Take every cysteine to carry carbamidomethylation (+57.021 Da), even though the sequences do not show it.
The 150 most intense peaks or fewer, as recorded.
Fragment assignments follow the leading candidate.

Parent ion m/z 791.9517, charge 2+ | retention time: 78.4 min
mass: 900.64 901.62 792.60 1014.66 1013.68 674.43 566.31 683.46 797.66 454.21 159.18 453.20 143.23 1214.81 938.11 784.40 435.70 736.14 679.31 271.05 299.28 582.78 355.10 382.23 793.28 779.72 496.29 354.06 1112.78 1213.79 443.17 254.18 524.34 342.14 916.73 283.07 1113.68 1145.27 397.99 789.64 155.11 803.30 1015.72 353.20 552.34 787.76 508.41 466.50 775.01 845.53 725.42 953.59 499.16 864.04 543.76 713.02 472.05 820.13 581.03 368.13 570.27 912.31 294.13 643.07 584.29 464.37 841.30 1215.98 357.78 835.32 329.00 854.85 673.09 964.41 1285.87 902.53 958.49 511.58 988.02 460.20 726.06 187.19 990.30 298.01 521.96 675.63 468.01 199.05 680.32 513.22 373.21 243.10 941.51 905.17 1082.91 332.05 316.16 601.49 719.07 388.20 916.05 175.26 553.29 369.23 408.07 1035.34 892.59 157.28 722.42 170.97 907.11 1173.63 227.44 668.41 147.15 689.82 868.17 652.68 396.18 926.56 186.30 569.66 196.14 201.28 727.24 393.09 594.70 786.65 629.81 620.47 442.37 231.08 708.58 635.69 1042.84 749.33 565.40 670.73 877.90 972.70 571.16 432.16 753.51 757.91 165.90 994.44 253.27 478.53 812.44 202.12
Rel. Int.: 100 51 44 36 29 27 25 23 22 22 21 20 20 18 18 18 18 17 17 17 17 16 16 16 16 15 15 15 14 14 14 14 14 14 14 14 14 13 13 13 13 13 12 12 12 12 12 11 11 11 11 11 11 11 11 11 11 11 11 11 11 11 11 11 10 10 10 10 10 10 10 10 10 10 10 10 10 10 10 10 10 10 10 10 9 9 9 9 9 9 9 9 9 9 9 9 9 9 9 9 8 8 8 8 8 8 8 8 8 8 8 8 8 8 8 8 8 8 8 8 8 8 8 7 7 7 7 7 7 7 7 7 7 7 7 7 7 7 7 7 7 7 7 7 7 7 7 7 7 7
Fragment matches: 175.26 [y(1)]; 674.43 [y(6)]; 900.64 [y(8)]; 1013.68 [y(9)]; 1112.78 [y(10)]; 1213.79 [y(11)]; 643.07 [y(12)++]; 299.28 [b(4)]; 683.46 [b(8)]; 552.34 [b(7)-H2O]; 143.23 [a(2)]; 675.63 [y(6) iso1]; 901.62 [y(8) iso1]
Peptide call: VAAGATVLPEPAAIFR
Posterior probability: 99%
Close rivals: none
Modified residues: none; Molecular formula: C73H119N19O20; Mass error: +0.6 ppm; Explained intensity: 18%; Cleavages seen: 7 of 15; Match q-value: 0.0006; Source protein: Uracil-DNA glycosylase (ung, B7KUA9); Protein positions: 41-56; Residues whose order the peaks leave open: V1-G4, P9-E10, P11-F15

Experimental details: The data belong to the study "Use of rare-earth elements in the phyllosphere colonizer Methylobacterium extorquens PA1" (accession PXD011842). Sample source (organism): Methylorubrum extorquens PA1. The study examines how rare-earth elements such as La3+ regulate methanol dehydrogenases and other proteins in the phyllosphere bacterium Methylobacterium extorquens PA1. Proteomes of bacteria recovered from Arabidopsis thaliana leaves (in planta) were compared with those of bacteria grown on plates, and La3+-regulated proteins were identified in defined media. Recorded for this sample: strain: PA1; material: bacterial cells. The proteins underwent trypsin digestion. Measured on Orbitrap Fusion (HCD). The fragment scans are low resolution (about ±0.5 m/z).